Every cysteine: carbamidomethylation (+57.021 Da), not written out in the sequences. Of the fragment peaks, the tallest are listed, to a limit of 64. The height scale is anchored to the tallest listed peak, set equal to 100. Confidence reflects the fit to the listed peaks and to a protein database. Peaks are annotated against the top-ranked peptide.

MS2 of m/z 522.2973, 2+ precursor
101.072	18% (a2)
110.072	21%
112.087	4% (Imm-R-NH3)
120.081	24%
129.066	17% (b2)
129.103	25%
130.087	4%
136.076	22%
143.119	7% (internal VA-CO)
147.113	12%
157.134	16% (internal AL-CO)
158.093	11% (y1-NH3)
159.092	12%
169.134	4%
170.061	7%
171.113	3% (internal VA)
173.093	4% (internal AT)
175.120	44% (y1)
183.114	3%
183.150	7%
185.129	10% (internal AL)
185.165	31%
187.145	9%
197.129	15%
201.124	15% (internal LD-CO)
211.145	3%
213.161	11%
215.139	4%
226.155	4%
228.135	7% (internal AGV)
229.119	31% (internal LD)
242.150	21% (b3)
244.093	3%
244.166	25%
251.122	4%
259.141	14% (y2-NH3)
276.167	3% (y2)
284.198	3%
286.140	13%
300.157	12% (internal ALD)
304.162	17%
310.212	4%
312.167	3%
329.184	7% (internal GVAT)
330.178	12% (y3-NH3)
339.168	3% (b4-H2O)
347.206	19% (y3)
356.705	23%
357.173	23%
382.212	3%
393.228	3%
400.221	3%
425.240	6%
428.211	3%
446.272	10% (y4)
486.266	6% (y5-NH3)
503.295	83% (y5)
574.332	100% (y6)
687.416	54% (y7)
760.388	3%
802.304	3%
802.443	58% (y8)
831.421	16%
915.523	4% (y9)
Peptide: GALDLAGVATR - 99%
Formula: C44H78N14O15
Calculated mass: 1042.5771 Da
Matched intensity: 61%
From protein: Small ribosomal subunit protein uS12m (mrps12, Q7S9I4)
Neutral mass: 1042.580 Da

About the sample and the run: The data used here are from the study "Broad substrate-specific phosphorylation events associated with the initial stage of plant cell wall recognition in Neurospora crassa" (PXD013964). Sampled organism(s): Neurospora crassa. Sample details: strain: FGSC 2489; genotype: wild type; medium: Vogel's salts, pre-grown on 2% sucrose; treatment: D-xylose; dose: 2 mM; time: 2 minute. Proteins were subjected to digestion with trypsin. The instrument in this experiment was Q Exactive.